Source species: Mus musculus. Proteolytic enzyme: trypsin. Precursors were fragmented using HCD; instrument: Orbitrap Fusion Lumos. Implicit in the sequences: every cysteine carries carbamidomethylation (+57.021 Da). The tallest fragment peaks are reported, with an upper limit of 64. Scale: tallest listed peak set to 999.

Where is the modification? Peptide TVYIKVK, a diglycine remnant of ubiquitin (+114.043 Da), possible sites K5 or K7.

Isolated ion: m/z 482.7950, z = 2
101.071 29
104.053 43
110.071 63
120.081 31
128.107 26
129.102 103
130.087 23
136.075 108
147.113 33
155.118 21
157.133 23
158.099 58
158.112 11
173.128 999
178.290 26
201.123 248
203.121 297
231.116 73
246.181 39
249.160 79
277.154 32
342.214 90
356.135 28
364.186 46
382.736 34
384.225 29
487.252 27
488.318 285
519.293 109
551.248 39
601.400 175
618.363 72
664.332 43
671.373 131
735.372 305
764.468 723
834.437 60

A fit to y1 at 147.113 and y2 at 246.181 is obtained with K5 and not with K7. The site is K5, that is, TVYIK[GG]VK.

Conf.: 0.99
Labelled peaks:
129.102  y1-H2O
130.087  y1-NH3
136.075  imm(Y)
147.113  y1
173.128  a2
201.123  b2
246.181  y2
249.160  int. YI-CO
277.154  int. YI
342.214  int. K[GG]V
364.186  b3
382.736  y5 2+
488.318  y3
519.293  int. YIK[GG]
601.400  y4
618.363  int. VYIK[GG]
764.468  y5